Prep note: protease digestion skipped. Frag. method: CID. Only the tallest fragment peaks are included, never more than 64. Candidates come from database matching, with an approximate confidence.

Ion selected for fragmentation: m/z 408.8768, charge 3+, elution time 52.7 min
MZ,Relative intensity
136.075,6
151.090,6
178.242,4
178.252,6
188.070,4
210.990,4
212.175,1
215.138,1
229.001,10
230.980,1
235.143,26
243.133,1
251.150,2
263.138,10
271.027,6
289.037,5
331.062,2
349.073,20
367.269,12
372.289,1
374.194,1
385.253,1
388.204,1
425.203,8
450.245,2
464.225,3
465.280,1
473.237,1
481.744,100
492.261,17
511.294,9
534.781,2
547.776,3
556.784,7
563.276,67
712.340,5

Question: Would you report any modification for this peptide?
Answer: Negative.

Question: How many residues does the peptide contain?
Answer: Residue count: 9.

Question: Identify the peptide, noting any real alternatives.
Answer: VYLHDFQRF (confidence 0.99)

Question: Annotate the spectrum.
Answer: 450.245 y3, 712.340 y5, 425.203 y6^2, 481.744 y7^2, 563.276 y8^2, 263.138 b2, 235.143 a2, 251.150 LH internal, 136.075 immonium Y

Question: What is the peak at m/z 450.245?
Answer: The signal at m/z 450.245 is annotated y3: the last 3 residues (QRF), charge 1+.

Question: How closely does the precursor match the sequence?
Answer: The calculated value is m/z 408.8769, and the resulting error is -0.1 ppm.

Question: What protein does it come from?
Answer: 1-phosphatidylinositol 4,5-bisphosphate phosphodiesterase gamma-2 (PLCG2, P16885), residues 241 to 249.